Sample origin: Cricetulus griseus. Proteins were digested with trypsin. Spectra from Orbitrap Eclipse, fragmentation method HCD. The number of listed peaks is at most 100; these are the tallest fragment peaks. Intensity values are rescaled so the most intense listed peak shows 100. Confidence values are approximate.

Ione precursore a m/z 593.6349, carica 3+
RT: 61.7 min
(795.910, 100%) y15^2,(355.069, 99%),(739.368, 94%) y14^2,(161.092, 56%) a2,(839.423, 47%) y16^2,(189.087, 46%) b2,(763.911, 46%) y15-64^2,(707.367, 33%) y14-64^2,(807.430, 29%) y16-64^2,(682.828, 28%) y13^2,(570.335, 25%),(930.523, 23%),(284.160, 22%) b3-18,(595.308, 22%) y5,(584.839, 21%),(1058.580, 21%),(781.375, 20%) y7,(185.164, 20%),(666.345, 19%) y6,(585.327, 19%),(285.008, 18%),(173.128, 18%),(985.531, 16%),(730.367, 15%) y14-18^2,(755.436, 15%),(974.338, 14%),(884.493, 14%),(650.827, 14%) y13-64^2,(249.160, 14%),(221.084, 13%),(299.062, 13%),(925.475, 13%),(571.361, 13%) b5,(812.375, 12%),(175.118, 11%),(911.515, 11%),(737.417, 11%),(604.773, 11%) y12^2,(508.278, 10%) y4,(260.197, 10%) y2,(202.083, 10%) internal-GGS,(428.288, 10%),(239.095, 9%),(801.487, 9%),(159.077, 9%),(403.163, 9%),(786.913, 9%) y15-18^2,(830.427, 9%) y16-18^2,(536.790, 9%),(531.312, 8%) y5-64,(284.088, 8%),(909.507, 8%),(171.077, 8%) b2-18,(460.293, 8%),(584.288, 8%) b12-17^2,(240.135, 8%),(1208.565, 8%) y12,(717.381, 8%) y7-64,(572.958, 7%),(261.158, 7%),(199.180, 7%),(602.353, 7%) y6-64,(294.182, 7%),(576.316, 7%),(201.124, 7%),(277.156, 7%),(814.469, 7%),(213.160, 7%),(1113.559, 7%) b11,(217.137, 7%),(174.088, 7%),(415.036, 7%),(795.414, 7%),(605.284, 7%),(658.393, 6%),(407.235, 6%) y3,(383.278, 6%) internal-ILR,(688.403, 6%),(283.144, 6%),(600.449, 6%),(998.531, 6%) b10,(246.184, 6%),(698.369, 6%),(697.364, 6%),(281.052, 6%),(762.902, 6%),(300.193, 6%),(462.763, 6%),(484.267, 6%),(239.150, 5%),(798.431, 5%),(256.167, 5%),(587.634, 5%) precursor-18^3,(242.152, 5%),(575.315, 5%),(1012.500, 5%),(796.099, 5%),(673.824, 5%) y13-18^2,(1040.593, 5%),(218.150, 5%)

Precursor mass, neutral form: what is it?
1777.883 Da, calculated as (m/z − 1.00728) × 3.

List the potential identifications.
1) TSILRPGGSEDASTM(ox)LK - very strong

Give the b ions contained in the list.
b2, b5, b10 and b11.

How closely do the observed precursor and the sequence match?
The error is -2.9 ppm relative to the theoretical m/z of 593.6366.

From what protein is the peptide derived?
Thimet oligopeptidase (Thop1, A0A9J7JTR1), residues 655 to 671; it is shared, with other genes numbering 1.

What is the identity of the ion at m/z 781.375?
It is y7 at m/z 781.375: the last 7 residues (DASTMLK), charge 1+.